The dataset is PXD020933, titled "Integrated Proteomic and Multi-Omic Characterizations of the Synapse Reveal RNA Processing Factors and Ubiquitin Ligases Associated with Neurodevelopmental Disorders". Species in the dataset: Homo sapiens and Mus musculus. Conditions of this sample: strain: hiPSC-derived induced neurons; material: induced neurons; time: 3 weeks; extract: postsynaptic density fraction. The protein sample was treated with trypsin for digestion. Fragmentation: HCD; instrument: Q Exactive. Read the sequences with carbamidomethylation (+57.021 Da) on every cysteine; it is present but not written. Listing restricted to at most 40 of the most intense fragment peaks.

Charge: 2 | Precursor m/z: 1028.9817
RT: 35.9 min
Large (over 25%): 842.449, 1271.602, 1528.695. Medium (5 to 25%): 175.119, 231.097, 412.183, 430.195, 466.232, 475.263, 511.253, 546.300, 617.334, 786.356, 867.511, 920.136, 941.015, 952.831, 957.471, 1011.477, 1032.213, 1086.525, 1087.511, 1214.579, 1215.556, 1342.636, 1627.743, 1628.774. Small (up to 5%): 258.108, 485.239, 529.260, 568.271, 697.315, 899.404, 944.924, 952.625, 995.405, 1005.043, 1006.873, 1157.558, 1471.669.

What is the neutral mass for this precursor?
By the relation M = (m/z − 1.00728) × 2, M is 2055.949 Da.

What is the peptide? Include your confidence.
1. TEAGAVGEAGGAEDPGAAAGGSVR | 0.99

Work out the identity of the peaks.
175.119,y1
231.097,b2
258.108,internal EAG
412.183,b5-H2O
430.195,b5
475.263,y5
511.253,b6-H2O
529.260,b6
546.300,y6
568.271,b7-H2O
617.334,y7
697.315,b8-H2O
786.356,b9
842.449,y10
957.471,y11
1086.525,y12
1157.558,y13
1214.579,y14
1271.602,y15
1342.636,y16
1471.669,y17
1528.695,y18
1627.743,y19